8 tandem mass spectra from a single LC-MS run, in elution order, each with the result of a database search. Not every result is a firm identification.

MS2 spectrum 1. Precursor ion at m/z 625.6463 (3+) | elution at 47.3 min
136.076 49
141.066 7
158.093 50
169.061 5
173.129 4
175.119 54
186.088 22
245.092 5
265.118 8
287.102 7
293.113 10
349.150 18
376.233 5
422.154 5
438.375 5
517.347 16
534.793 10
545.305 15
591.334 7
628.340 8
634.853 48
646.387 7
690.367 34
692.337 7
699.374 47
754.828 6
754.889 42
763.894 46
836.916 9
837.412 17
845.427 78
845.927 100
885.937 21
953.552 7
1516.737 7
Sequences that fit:
1. NAYEESLDH[+57.0215]LETLKR (0.70)
Ion assignments: 136.076 = Imm-Y; 158.093 = a2; 169.061 = b2-NH3; 175.119 = y1; 186.088 = b2; 265.118 = int YE-CO; 293.113 = int YE; 349.150 = b3; 422.154 = int YEE; 517.347 = y4; 534.793 = y8++; 591.334 = y9++; 634.853 = y10++; 646.387 = y5; 690.367 = y11-H2O++; 699.374 = y11++; 754.889 = y12-H2O++; 763.894 = y12++; 836.916 = y13-NH3++; 837.412 = y13-NH3++ isotope; 845.427 = y13++; 845.927 = y13++ isotope; 953.552 = y7

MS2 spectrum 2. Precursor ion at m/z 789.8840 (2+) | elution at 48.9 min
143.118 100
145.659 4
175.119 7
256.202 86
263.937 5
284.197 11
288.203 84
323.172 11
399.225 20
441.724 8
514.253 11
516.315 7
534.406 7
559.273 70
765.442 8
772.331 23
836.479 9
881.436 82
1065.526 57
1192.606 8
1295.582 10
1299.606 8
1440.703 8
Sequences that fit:
1. [+57.0215]-ILDDPSPPQPGEEK (0.40)
Ion assignments: 143.118 = a1; 256.202 = a2; 284.197 = b2; 323.172 = int PPQ; 399.225 = b3; 514.253 = b4; 559.273 = y5; 881.436 = y8; 1065.526 = y10; 1295.582 = y12

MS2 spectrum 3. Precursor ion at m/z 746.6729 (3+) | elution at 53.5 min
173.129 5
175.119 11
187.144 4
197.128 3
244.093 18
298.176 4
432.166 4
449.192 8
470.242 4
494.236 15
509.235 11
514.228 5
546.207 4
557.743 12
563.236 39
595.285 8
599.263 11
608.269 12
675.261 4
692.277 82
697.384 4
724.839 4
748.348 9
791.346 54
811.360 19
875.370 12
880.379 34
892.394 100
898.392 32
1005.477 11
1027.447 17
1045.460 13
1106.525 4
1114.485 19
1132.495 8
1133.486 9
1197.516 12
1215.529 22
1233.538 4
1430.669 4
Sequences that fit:
1. [+57.0215]-ADIHTTDSFSTLTVENC[+57.0215]NR (0.65)
Ion assignments: 175.119 = y1; 244.093 = b2; 432.166 = y3-NH3; 449.192 = y3; 494.236 = b4; 514.228 = b9-H2O++; 546.207 = y4-NH3; 557.743 = b10-H2O++; 563.236 = y4; 595.285 = b5; 608.269 = b11-H2O++; 692.277 = y5; 791.346 = y6; 811.360 = b7; 875.370 = y7-NH3; 880.379 = b8-H2O; 892.394 = y7; 898.392 = b8; 1005.477 = y8; 1027.447 = b9-H2O; 1045.460 = b9; 1106.525 = y9; 1114.485 = b10-H2O; 1132.495 = b10; 1215.529 = b11-H2O; 1233.538 = b11

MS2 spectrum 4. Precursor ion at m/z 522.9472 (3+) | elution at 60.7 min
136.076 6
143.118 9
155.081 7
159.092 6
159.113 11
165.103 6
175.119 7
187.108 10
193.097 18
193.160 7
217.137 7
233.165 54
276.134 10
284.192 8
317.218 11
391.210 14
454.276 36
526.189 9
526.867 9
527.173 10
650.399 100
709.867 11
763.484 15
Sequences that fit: none found

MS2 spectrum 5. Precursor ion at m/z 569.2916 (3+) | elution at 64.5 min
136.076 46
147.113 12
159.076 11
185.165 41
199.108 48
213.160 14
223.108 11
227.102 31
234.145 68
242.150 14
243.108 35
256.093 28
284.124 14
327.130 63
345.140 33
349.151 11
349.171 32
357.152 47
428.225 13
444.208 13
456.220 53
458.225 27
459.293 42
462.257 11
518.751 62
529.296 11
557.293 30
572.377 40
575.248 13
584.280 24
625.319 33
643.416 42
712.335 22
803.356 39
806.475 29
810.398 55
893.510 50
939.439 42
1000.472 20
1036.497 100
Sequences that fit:
1. VLN[+0.9840]ASAIPEGQYIDSK (0.95)
Mass error: -2.4 ppm | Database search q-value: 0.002
Ion assignments: 136.076 = Imm-Y; 147.113 = y1; 159.076 = int AS; 185.165 = a2; 199.108 = int PE-CO; 213.160 = b2; 227.102 = int PE; 234.145 = y2; 284.124 = int PEG; 345.140 = int N[+0.9840]ASA; 349.151 = int GQY; 349.171 = y3; 462.257 = y4; 518.751 = y9++; 529.296 = a6; 557.293 = b6; 575.248 = int PEGQY; 625.319 = y5; 810.398 = y7; 939.439 = y8; 1036.497 = y9

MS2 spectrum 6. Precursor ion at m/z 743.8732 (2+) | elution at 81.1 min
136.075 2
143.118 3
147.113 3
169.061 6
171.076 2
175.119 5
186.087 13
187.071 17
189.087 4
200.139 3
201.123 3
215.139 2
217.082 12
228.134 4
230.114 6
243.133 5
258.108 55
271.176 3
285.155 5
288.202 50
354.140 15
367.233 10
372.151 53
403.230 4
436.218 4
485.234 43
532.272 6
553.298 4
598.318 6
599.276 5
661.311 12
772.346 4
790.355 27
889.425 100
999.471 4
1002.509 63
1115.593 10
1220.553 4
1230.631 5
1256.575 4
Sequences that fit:
1. [+27.9949]-SAANLIVEEEDLR (0.90)
Mass error: +0.5 ppm | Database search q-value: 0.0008
Ion assignments: 169.061 = b2-H2O; 175.119 = y1; 186.087 = int AN; 187.071 = b2; 200.139 = int NL-CO; 228.134 = int NL; 230.114 = a3; 258.108 = b3; 271.176 = y2-NH3; 288.202 = y2; 354.140 = b4-H2O; 372.151 = b4; 403.230 = y3; 485.234 = b5; 532.272 = y4; 598.318 = b6; 661.311 = y5; 772.346 = y6-H2O; 790.355 = y6; 889.425 = y7; 1002.509 = y8; 1115.593 = y9

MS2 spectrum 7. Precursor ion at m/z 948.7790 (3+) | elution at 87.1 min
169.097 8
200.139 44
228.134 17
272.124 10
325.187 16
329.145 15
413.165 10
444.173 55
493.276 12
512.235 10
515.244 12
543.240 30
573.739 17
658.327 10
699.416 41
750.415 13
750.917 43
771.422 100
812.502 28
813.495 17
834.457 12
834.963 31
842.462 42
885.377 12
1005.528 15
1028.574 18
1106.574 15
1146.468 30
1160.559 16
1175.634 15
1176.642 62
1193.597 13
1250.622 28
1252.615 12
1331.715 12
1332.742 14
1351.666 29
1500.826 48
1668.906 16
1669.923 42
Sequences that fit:
1. [+57.0215]-VDGDVC[+57.0215]SLNEFSITGSTYAPEGEVLK (0.40)
Ion assignments: 272.124 = b2; 329.145 = b3; 413.165 = int PEGE; 444.173 = b4; 512.235 = int PEGEV; 515.244 = a5; 543.240 = b5; 771.422 = y7; 842.462 = y8; 885.377 = b8-H2O; 1005.528 = y9; 1106.574 = y10; 1146.468 = b10; 1193.597 = y11; 1250.622 = y12; 1351.666 = y13

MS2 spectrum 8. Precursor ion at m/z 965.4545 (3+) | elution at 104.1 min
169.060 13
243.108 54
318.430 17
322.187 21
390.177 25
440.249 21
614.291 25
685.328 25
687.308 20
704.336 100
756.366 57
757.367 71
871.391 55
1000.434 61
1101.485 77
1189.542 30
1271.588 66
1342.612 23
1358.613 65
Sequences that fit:
1. [+57.0215]-ANFSNILENEFTVSGLTEDAAYEFR (0.55)
Ion assignments: 243.108 = b2; 322.187 = y2; 390.177 = b3; 614.291 = y4; 685.328 = y5; 687.308 = b6-NH3; 704.336 = b6; 756.366 = y6; 871.391 = y7; 1000.434 = y8; 1101.485 = y9; 1189.542 = b10; 1271.588 = y11; 1358.613 = y12

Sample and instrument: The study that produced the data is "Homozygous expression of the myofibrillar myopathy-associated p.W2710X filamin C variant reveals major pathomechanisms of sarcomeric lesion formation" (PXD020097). Source organism: Mus musculus. The sample: material: soleus muscle fiber sarcoplasm, laser-microdissected; extract: tryptic digest. Enzyme used for proteolysis: trypsin. Spectra were acquired on Q Exactive.